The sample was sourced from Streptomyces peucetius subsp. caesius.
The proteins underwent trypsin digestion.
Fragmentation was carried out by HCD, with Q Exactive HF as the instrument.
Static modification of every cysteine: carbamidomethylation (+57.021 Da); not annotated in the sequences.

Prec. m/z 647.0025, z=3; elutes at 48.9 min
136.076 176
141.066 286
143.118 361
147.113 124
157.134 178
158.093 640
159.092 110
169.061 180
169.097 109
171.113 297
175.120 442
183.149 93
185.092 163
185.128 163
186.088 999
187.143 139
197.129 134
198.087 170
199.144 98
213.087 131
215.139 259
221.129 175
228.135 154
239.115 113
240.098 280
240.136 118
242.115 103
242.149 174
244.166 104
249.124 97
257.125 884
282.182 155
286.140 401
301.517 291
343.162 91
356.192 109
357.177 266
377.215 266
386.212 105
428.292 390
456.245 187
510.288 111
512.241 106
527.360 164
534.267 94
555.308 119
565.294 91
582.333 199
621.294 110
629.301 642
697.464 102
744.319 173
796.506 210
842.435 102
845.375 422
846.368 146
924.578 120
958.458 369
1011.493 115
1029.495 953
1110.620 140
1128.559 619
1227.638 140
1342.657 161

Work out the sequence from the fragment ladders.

A precursor at m/z 647.0025 with charge 3+ means a neutral mass of 1937.986 Da.

y series from the C-terminal end, starting value H2O + H+ (19.018):
y1 175.120: +156.102 = R
y3 377.215: +202.095 = perhaps A + M, or T + T (order unknown)
y5 629.301: +252.086 = perhaps D + H (order unknown)
y6 744.319: +115.018 = D
y7 845.375: +101.056 = T
y8 958.458: +113.083 = L/I
y9 1029.495: +71.037 = A
y10 1128.559: +99.064 = V
y11 1227.638: +99.079 = V
y12 1342.657: +115.019 = D
Last y ion to whole peptide (MH+): 596.34 = an unresolved gap

b ions, from the N-terminus, starting at a proton (1.007):
b2 186.088: +185.081 = perhaps A + N, or G + Q (order unknown)
b3 257.125: +71.037 = A
b4 356.192: +99.067 = V

Across the two ladders, b 356.192 to the complement of y 1342.657: 241.15 = perhaps L/I + Q (order unknown)

That gives <185.081>AV<241.15>DVVALTD<252.086><202.095>R; these steps do not settle the rest. L stands for leucine or isoleucine, which have the same mass.

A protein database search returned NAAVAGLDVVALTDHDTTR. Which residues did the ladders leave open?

NA accounts for the 185.081 gap (calc. 185.080).
AGL accounts for the 241.15 gap (calc. 241.143).
HD accounts for the 252.086 gap (calc. 252.086).
TT accounts for the 202.095 gap (calc. 202.095).
Total: 1937.981 Da calculated, 1937.986 Da from the precursor.

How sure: 99%
Fragment matches: 186.09 -> b2 | 1029.50 -> y9 | 257.13 -> b3 | 629.30 -> y5 | 158.09 -> a2 | 1128.56 -> y10 | 175.12 -> y1 | 845.38 -> y7 | 286.14 -> int GLD | 958.46 -> y8 | 143.12 -> int AV-CO | 171.11 -> int AV | 240.10 -> b3-NH3 | 357.18 -> int AGLD | 377.22 -> y3 | 215.14 -> int LT | 169.06 -> b2-NH3 | 157.13 -> int AL-CO | 242.15 -> int AAV | 744.32 -> y6 | 185.13 -> int AL | 1342.66 -> y12 | 228.14 -> int VAG | 1227.64 -> y11 | 187.14 -> int LT-CO | 197.13 -> int LT-H2O | 1011.49 -> y9-H2O | 239.12 -> b3-H2O | 356.19 -> b4 | 199.14 -> int VV